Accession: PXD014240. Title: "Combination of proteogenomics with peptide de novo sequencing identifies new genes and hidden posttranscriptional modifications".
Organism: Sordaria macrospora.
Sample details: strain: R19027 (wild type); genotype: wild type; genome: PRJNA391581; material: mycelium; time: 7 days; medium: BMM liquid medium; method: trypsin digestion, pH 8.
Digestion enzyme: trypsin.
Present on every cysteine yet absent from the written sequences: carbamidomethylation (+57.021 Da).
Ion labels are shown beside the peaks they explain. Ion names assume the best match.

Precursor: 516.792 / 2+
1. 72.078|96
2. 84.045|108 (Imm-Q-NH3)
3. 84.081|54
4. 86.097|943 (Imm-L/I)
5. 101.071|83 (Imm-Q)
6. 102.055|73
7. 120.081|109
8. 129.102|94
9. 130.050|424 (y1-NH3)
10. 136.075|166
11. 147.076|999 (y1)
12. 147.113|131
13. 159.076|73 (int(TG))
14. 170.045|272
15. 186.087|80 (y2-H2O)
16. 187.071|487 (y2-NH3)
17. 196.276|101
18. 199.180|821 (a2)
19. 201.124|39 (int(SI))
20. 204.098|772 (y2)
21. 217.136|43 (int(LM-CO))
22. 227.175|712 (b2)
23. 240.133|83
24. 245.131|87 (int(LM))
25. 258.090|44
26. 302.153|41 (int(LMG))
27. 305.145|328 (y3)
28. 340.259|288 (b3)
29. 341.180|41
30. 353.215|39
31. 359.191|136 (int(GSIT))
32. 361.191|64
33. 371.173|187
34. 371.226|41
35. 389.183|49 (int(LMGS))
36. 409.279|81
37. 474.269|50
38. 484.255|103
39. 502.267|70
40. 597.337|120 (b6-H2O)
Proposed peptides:
* LILMGSITGQ - very high
Mods: none; Molecular formula: C45H81N11O14S; Neutral mass: 1031.569 Da; Termini: one end was not made by the enzyme